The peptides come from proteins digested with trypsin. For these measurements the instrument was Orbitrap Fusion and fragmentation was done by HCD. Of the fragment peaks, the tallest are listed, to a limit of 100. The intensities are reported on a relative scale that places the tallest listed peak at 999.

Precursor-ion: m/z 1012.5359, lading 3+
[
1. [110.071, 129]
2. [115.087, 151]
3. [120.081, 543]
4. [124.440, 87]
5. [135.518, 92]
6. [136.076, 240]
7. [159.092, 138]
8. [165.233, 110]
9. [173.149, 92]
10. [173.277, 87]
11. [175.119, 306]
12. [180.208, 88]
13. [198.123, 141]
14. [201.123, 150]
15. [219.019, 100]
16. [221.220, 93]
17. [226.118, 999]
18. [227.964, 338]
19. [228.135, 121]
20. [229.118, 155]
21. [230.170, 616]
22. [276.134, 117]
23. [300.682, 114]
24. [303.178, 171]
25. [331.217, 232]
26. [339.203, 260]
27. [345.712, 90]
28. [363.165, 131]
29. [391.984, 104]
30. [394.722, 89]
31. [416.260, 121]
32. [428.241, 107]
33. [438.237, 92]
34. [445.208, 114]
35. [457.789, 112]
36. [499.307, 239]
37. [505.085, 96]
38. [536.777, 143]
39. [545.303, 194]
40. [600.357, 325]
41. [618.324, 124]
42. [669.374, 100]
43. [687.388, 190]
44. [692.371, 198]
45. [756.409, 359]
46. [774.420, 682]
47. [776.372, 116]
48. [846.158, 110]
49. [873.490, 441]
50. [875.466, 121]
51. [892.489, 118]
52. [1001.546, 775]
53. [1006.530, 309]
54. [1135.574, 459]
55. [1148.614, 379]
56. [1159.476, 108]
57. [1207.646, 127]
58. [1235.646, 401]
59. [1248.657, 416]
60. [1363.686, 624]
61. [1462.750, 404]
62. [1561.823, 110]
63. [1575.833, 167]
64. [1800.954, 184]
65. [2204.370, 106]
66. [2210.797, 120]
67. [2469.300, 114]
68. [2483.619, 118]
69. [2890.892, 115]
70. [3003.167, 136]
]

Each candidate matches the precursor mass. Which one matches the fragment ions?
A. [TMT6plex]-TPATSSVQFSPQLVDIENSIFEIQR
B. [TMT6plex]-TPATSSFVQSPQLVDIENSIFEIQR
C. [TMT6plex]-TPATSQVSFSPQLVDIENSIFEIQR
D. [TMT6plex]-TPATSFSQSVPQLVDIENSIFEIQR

A ([TMT6plex]-TPATSSVQFSPQLVDIENSIFEIQR).

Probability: 99%
Peak labels:
120.081	F immonium
175.119	y1
198.123	int. PQ-CO
201.123	int. SI
226.118	int. PQ
228.135	int. VQ
229.118	int. DI
230.170	whole tag
276.134	int. QF
303.178	y2
331.217	b1
339.203	int. PQL
363.165	int. QFS
394.722	y6-NH3++
416.260	y3
438.237	y7-NH3++
499.307	b3
545.303	y4
600.357	b4
669.374	b5-H2O
687.388	b5
692.371	y5
756.409	b6-H2O
774.420	b6
873.490	b7
875.466	y7-NH3
892.489	y7
1001.546	b8
1006.530	y8
1135.574	y9
1148.614	b9
1207.646	a10
1235.646	b10
1248.657	y10
1363.686	y11
1462.750	y12
1575.833	y13
1800.954	y15